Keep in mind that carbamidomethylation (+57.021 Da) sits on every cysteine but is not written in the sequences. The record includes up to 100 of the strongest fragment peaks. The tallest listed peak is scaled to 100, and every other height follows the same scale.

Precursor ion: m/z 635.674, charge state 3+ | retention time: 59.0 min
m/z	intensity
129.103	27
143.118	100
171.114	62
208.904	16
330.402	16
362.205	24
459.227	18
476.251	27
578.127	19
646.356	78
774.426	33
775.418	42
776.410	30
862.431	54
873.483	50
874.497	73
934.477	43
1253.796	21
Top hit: GLAEKFQVVASEGINNTK
Posterior probability: 0.90
Modified residues: none; Calculated monoisotopic mass: 1904.0003 Da; Share of listed intensity explained: 64%; Bond coverage: 7 of 17; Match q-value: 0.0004; Observed mass: 1904.000 Da; Residues the ladder does not order: G1-L2, A3-F6, V9-A10, S11-I14, N16-K18
Identified fragments: 362.205 (y3); 476.251 (y4); 862.431 (y8); 171.114 (b2); 646.356 (b6); 774.426 (b7); 873.483 (b8); 129.103 (y1-H2O); 459.227 (y4-NH3); 143.118 (a2)

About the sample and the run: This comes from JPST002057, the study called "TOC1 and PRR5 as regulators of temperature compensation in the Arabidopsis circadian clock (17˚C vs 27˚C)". The material is from Arabidopsis thaliana. Proteins were cut into peptides with trypsin. MS2 spectra: HCD, acquired on Orbitrap Exploris 480.